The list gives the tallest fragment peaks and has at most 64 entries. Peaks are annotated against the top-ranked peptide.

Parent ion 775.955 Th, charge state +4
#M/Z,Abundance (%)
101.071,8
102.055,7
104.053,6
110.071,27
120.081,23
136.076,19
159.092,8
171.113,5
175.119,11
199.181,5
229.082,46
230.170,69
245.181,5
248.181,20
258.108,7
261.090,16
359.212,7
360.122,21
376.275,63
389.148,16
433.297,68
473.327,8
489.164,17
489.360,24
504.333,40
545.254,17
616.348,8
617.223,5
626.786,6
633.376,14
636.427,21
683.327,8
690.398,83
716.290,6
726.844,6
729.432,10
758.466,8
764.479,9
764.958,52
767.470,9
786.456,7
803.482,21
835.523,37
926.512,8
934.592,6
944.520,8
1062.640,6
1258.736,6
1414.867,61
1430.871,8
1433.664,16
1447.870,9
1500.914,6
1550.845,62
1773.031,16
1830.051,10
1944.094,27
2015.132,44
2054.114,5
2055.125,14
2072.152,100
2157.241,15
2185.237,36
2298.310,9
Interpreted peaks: 2072.152 b17 | 690.398 y5 | 230.170 intact tag | 433.297 y2 | 376.275 y1 | 1414.867 b10 | 764.958 b11++ | 2015.132 b16 | 504.333 y3 | 2185.237 b18 | 1944.094 b15 | 120.081 immonium F | 803.482 y6 | 1773.031 b13 | 2157.241 a18 | 633.376 y4 | 2055.125 b17-NH3 | 729.432 b5 | 1830.051 b14 | 2298.310 b19 | 926.512 b8-H2O | 616.348 b4 | 944.520 b8 | 102.055 immonium E | 786.456 b6 | 359.212 b1 | 258.108 GEA internal | 171.113 GL internal
Peptide: [TMT6plex]-ELSGLGSALK[TMT6plex]NPFGNAGLLLGEAGK[TMT6plex], 99%
Elemental formula: C131[13C]12H237N32[15N]3O40 | Theoretical neutral mass: 3099.7901 Da | Backbone bonds with an ion: 19 of 24 | Source protein: Very long-chain specific acyl-CoA dehydrogenase, mitochondrial (ACADVL, P49748) | Precursor neutral mass: 3099.791 Da | Residues whose order the peaks leave open: L2-G4, S7-A8, L9-K10, P12-F13

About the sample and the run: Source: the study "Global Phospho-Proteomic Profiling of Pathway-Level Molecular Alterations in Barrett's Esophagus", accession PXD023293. The sample derives from Homo sapiens. Conditions of this sample: material: esophageal biopsy; multiplexed: Barrett's esophagus, paired adjacent normal and non-Barrett's control biopsies. Digestion: trypsin. Measured on Q Exactive HF-X. The peak lists were processed by MaxQuant, which moves fragments of known charge to their 1+ m/z.